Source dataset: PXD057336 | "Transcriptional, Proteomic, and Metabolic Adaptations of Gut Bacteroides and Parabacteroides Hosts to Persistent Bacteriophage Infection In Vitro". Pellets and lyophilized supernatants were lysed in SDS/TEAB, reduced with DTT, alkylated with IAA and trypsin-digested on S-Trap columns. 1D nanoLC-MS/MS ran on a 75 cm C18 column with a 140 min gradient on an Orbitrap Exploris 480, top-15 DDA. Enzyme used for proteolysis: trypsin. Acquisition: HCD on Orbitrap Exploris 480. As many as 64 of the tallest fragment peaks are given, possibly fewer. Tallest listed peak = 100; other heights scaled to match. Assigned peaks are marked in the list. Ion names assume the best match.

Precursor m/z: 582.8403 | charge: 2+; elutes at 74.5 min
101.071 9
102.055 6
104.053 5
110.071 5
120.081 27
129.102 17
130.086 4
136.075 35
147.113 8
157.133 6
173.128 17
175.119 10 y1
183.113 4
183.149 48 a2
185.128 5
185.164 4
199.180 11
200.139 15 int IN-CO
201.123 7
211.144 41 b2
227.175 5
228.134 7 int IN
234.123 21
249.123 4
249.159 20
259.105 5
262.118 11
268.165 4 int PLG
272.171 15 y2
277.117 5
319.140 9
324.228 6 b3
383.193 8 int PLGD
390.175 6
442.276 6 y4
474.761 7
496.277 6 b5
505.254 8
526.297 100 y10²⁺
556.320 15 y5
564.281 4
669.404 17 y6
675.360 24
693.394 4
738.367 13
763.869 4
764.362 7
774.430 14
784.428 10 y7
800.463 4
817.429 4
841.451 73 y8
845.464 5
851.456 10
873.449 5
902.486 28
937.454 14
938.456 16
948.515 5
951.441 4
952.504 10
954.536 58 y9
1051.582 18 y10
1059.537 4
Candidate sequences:
* LPLGDINGIPR | 0.99
Elemental formula: C52H89N15O15 | Error: -0.2 ppm | Matched intensity: 50% | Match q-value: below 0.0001
Further peaks fit a co-eluting peptide: NFGAVGIGLC[Carbamidomethyl]R [z=2] - b2 262.118, b3 319.140, b4 390.175, y4 505.254, y6 675.360, y7 774.430, y8 845.464, y9 902.486